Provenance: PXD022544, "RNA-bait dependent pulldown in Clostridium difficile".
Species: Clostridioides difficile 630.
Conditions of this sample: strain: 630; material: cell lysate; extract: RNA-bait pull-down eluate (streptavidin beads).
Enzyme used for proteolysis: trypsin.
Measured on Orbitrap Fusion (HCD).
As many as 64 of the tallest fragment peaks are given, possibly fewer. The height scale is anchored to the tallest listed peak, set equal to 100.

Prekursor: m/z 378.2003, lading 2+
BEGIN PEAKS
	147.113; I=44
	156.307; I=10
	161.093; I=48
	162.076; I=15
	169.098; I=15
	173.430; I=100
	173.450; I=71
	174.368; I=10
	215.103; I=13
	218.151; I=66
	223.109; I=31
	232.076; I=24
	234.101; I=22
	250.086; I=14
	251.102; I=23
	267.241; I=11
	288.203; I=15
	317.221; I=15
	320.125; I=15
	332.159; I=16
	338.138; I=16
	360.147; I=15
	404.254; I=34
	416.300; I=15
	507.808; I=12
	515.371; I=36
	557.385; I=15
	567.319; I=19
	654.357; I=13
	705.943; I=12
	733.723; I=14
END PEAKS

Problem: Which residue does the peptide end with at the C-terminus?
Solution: Residue: lysine (K).

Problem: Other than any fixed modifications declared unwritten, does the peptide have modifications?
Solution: Modifications to report: none.

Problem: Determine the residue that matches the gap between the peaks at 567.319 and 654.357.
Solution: The interval measures 87.038 and matches serine (S), residue mass 87.032.

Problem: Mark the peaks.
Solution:
- y2, 218.151
- a2, 161.093
- y1, 147.113
- y4, 404.254
- y5, 567.319
- internal SYS, 338.138
- internal SYS-H2O, 320.125
- y3, 317.221
- y6, 654.357

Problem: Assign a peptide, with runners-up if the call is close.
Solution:
#1 TSYSVAK (prob. 99%)

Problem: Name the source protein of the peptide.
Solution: Cell wall-binding repeat-containing protein (KRQ00_000341, A0A9P4DBS7), residues 136 to 142 (shared; other genes: 4).

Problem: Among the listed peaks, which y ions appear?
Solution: y1, y2, y3, y4, y5 and y6.

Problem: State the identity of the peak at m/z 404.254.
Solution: The ion observed at m/z 404.254 is y4. It represents the last 4 residues (SVAK), charge 1+.

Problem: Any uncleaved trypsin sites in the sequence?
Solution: None present.